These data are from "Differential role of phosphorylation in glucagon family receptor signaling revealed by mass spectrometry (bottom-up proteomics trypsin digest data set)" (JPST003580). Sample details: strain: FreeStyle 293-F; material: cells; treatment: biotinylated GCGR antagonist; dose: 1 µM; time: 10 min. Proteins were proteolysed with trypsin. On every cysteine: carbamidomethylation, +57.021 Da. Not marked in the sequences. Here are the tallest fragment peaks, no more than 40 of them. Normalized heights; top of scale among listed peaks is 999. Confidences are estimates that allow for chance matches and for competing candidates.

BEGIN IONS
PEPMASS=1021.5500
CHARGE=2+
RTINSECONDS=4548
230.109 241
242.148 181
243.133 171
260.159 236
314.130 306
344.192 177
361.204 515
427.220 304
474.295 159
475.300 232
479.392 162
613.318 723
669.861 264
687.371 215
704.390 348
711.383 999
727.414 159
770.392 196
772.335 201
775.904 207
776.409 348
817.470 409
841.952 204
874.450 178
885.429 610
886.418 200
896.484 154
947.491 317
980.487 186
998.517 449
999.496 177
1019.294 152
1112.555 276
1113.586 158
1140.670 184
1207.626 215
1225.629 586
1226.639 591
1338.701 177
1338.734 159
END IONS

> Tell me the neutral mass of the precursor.
Neutral mass = 2 × (m/z − 1.00728) = 2041.085 Da.

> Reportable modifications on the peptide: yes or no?
None.

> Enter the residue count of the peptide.
The peptide has 18 residues.

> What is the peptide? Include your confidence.
1. DPTLTDELLNILTELTQL (prob. 99%)

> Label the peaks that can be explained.
y2-NH3 at 243.13; y2 at 260.16; b3 at 314.13; y3 at 361.20; b4 at 427.22; y4 at 474.30; y6 at 704.39; b7 at 772.34; y7 at 817.47; b8 at 885.43; b9-H2O at 980.49; b9 at 998.52; b10 at 1112.56; y10-NH3 at 1140.67; b11-H2O at 1207.63; b11 at 1225.63; b11 isotope at 1226.64; b12 at 1338.70